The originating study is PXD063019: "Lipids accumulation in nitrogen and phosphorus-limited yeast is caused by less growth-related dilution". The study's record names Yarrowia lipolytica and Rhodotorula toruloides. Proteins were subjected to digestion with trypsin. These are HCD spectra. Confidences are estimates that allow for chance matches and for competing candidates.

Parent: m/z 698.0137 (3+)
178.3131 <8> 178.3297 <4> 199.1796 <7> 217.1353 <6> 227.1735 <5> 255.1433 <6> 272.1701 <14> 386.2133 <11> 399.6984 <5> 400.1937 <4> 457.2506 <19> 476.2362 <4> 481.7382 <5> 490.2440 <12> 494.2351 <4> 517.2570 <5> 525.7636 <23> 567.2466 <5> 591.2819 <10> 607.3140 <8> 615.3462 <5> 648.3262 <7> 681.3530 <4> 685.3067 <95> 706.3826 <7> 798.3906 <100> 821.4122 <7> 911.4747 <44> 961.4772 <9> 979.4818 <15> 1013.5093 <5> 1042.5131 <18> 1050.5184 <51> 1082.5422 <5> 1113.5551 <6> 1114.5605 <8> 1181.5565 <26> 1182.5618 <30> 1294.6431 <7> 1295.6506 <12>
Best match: LDHQLVDSAAMLIC[Nethylmaleimide]ANPR (99%)
Formula: C89H146N26O28S2; Mass error: -2.3 ppm; Bonds covered: 12 of 17; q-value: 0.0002; Neutral mass: 2091.019 Da; Order not shown by the fragments: L1-Q4, S8-A9, P17-R18
Peak assignments: 272.17 is y2, 386.21 is y3, 457.25 is y4, 685.31 is y5, 798.39 is y6, 399.70 is y6^2, 911.47 is y7, 1042.51 is y8, 1113.56 is y9, 494.24 is b4, 607.31 is b5, 706.38 is b6, 821.41 is b7, 979.48 is b9, 490.24 is b9^2, 1050.52 is b10, 525.76 is b10^2, 1181.56 is b11, 591.28 is b11^2, 1294.64 is b12, 255.14 is y2-17, 961.48 is b9-18, 199.18 is int LI-28, 227.17 is int LI, 1182.56 is b11 isotope